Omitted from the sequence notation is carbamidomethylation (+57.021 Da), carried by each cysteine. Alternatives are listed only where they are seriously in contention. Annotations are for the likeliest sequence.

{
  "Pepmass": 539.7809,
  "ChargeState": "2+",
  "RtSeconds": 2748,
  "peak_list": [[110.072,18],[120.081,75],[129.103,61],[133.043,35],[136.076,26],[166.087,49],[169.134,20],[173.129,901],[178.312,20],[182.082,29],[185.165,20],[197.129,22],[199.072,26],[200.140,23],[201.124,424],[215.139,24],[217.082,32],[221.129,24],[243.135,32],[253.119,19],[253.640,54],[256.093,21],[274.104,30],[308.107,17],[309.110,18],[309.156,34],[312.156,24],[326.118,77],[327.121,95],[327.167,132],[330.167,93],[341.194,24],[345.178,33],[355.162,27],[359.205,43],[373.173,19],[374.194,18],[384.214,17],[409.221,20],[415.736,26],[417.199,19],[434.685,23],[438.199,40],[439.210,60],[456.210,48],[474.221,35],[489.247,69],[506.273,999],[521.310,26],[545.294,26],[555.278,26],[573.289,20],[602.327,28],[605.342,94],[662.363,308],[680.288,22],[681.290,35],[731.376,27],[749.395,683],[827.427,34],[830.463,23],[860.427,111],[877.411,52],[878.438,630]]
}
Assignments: 166.087: y1 +F; 409.221: y3 +SR; 506.273: y4 +P; 605.342: y5 +V; 662.363: y6 +G; 749.395: y7 +S; 878.438: y8 +E; 201.124: b2 +SL; 330.167: b3 +E; 417.199: b4 +S; 474.221: b5 +G; 573.289: b6 +V; 489.247: y4-NH3; 860.427: y8-H2O; 312.156: b3-H2O; 456.210: b5-H2O; 555.278: b6-H2O; 173.129: a2; 545.294: a6; 169.134: internal-VP-CO; 197.129: internal-VP; 199.072: internal-ES-H2O; 215.139: internal-LE-CO; 217.082: internal-ES; 243.135: internal-LE; 256.093: internal-ESG-H2O; 274.104: internal-ESG; 341.194: internal-PSR; 373.173: internal-ESGV; 120.081: imm(F)
Peptide call: SLESGVPSRF, probability 99%
PTMs: none; Calculated mass: 1077.5455 Da; Intensity explained: 80%; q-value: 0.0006; Measured neutral mass: 1077.547 Da; Termini: one end was not made by the enzyme

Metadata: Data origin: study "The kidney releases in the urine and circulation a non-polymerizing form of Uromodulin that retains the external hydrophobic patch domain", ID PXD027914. The sample derives from Homo sapiens. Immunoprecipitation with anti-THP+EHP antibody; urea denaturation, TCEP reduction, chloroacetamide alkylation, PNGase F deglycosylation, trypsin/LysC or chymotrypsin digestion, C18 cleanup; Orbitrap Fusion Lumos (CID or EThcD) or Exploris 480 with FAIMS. Recorded for this sample: method: Orbitrap Fusion Lumos, chymotrypsin digest, EThcD. enzyme=chymotrypsin. The fragmentation method was HCD.